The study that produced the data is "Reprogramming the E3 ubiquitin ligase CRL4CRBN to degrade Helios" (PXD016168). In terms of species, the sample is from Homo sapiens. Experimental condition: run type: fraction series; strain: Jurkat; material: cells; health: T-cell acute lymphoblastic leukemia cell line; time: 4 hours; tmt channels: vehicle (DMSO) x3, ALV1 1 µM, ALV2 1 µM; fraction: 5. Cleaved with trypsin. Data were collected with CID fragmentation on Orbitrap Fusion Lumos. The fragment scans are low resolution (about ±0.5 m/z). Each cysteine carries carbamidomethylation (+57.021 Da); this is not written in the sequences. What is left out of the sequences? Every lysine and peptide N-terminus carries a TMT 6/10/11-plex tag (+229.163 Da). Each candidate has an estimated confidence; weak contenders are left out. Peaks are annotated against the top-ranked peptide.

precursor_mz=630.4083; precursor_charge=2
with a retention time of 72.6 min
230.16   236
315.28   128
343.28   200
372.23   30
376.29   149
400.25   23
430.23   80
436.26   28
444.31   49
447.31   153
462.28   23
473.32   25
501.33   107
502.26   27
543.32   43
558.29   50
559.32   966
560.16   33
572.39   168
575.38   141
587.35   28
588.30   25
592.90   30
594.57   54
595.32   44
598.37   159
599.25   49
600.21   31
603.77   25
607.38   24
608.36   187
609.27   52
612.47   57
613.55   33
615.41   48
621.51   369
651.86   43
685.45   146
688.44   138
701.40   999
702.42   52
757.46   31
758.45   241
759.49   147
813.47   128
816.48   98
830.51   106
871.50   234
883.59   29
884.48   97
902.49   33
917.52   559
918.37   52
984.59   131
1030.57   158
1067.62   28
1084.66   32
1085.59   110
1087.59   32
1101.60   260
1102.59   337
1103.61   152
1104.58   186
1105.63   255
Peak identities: a1+ (315.28) | b1+ (343.28) | y1+ (376.29) | y2+ (447.31) | a3+ (473.32) | b3+ (501.33) | b3+ isotope (502.26) | y3-NH3+ (558.29) | b4+ (572.39) | y3+ (575.38) | p-H2O++ (621.51) | b5+ (685.45) | y4+ (688.44) | y5+ (759.49) | b6+ (813.47) | y6+ (830.51) | b7+ (884.48) | y7+ (917.52) | y7+ isotope (918.37)
Peptide matches:
* LSAALQAK (confidence 99%)
Modifications: only the fixed ones | Formula: C51[13C]8H104N12[15N]2O15 | Calculated mass: 1258.8015 Da | Precursor mass error: +0.5 ppm | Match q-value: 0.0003 | Organism: Homo sapiens | Observed mass: 1258.802 Da